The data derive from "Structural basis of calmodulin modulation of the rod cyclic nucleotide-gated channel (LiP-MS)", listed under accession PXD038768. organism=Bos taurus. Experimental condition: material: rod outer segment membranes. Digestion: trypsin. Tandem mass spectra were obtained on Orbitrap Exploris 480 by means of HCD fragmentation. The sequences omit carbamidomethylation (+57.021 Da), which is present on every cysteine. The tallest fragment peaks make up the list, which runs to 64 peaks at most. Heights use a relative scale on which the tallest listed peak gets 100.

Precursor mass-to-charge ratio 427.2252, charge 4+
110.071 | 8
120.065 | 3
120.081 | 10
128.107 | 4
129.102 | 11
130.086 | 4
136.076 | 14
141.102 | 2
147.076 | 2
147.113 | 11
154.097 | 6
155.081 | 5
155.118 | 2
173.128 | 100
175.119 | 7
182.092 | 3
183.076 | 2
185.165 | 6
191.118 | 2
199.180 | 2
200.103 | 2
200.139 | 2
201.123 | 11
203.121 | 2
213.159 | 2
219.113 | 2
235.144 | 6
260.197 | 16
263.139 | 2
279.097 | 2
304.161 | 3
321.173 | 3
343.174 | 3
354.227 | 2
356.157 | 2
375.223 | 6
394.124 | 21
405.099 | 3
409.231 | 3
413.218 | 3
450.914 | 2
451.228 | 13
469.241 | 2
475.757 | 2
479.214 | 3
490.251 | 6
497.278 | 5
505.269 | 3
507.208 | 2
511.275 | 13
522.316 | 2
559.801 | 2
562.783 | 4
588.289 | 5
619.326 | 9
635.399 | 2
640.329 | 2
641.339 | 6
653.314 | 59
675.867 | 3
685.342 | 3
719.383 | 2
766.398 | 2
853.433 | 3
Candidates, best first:
* QAS[-18.0106]SLIDRPAPHFER | 0.80
* QASS[-18.0106]LIDRPAPHFER | 0.10
Organism: Bos taurus
Precursor neutral mass: 1704.872 Da
Annotation, taking the likeliest candidate:
  110.071 imm. H
  120.081 imm. F
  175.119 y1
  182.092 b2-H2O
  183.076 b2-NH3
  200.103 b2
  304.161 y2
  343.174 y5++
  356.157 b4
  413.218 y10+++
  450.914 y11+++
  451.228 y3
  469.241 b5
  475.757 b9++
  505.269 y8++
  511.275 b10++
  559.801 b11++
  562.783 y9++
  588.289 y4
  619.326 y10++
  675.867 y11++
  685.342 y5
  719.383 y12++
  853.433 y7